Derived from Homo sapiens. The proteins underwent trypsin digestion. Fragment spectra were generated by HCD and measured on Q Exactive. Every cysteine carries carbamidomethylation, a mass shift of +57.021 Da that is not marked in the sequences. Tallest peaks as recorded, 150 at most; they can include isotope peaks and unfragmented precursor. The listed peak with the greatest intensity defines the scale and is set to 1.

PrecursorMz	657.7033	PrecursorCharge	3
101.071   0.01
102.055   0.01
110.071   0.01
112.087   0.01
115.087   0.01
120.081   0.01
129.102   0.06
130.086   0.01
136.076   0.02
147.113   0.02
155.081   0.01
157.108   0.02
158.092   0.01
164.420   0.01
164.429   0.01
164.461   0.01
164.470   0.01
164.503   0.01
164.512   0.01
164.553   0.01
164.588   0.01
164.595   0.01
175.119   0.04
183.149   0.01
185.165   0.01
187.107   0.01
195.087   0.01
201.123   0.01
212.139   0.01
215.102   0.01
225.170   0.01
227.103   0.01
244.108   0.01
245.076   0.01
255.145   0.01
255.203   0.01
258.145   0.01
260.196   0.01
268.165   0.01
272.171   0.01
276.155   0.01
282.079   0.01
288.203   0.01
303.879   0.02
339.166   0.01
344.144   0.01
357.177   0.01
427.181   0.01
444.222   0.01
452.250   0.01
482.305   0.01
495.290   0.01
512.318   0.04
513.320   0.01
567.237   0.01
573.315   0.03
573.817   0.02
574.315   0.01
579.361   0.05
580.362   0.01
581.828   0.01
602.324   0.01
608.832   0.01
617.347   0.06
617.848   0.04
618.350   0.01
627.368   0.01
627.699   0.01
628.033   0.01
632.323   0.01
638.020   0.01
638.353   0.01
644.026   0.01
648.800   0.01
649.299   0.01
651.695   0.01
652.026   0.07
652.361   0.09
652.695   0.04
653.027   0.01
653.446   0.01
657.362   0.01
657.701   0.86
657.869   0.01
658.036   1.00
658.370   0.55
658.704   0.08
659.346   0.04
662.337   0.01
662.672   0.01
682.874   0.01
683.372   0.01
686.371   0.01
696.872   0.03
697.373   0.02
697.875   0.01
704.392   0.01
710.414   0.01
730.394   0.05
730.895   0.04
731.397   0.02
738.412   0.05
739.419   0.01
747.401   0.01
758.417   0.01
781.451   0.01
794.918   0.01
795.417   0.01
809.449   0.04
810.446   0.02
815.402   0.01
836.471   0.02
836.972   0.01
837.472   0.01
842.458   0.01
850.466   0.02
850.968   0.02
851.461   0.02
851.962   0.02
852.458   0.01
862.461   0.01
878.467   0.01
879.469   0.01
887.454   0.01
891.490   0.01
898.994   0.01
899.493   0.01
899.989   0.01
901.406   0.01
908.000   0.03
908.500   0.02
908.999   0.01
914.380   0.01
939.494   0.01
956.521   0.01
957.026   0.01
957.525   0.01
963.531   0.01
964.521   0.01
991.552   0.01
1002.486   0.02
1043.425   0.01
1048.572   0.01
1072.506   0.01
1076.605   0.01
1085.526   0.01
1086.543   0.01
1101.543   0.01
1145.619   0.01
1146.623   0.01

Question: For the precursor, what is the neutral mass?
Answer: Neutral mass: 1970.088 Da; formula: (m/z − 1.00728) × 3.

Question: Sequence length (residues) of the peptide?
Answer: 17 residues.

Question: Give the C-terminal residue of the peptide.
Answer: Arginine (R).

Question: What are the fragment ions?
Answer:
175.12: y1
272.17: y2
482.31: y4
579.36: y5
581.83: y10++
617.35: y11++
730.39: y13++
794.92: y14++
908.00: y16++
512.32: b4
738.41: b6
809.45: b7
963.53: b9
1076.61: b10
696.87: b12++
850.47: b15++
898.99: b16++
157.11: y1-H2O
158.09: y1-NH3
255.15: y2-NH3
878.47: y7-NH3
991.55: y8-NH3
1048.57: y9-NH3
1145.62: y10-NH3
573.32: y10-NH3++
608.83: y11-NH3++
842.46: y15-H2O++
495.29: b4-NH3
710.41: a6
781.45: a7
651.70: precursor-H2O+++
652.03: precursor-NH3+++
657.70: precursor+++
155.08: int(PG)
227.10: int(EP)
268.17: int(PGL)
427.18: int(EPEA)
102.06: E immonium
112.09: R-NH3 immonium
513.32: b4 isotope
573.82: y10-NH3++ isotope
574.32: y10-NH3++ 2nd isotope
580.36: y5 isotope
617.85: y11++ isotope
618.35: y11++ 2nd isotope
652.36: precursor-NH3+++ isotope
652.70: precursor-NH3+++ 2nd isotope
653.03: precursor-NH3+++ 3rd isotope
658.04: precursor+++ isotope
658.37: precursor+++ 2nd isotope
658.70: precursor+++ 3rd isotope
697.37: b12++ isotope
697.88: b12++ 2nd isotope
730.90: y13++ isotope
731.40: y13++ 2nd isotope
739.42: b6 isotope
795.42: y14++ isotope
810.45: b7 isotope
850.97: b15++ isotope
879.47: y7-NH3 isotope
899.49: b16++ isotope
899.99: b16++ 2nd isotope
908.50: y16++ isotope
909.00: y16++ 2nd isotope
1146.62: y10-NH3 isotope

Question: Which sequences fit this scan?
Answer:
  RLLEPEAPGLCRPPLPR - 99%